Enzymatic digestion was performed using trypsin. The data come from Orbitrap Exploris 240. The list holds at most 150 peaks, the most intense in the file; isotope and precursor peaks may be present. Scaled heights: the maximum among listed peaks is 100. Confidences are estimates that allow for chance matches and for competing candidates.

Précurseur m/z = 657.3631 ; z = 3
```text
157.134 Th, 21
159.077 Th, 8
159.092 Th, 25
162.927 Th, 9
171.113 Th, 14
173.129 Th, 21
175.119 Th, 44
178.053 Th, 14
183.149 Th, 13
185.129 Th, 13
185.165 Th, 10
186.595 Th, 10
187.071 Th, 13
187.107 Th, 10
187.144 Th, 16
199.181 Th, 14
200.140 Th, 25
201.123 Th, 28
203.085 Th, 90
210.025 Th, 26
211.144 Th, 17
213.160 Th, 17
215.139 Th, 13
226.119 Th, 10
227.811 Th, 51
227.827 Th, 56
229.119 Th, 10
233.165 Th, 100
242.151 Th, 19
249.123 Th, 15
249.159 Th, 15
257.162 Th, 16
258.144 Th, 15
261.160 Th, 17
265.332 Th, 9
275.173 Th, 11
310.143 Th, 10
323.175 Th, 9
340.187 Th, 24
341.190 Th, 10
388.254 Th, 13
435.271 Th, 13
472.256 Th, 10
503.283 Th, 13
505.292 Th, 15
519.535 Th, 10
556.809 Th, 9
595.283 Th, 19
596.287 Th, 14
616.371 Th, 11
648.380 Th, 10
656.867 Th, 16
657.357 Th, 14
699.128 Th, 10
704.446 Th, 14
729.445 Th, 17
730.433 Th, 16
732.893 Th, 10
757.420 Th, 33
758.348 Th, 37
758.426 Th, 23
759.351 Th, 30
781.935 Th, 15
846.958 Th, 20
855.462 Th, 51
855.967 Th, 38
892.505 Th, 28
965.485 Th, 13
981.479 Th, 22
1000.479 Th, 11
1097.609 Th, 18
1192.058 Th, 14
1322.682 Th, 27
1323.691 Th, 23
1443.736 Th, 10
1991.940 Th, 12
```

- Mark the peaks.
  275.173 y2
388.254 y3
503.283 y4
616.371 y5
729.445 y6
892.505 y7
781.935 y13++
855.462 y14++
261.160 b2
965.485 b8
257.162 y2-H2O
258.144 y2-NH3
846.958 y14-NH3++
233.165 a2
855.967 y14++ isotope

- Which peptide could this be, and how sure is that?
  FIFTERNGIYIIDLQK
Reliability: 0.99
Other candidates: nothing close

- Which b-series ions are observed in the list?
  b2 and b8.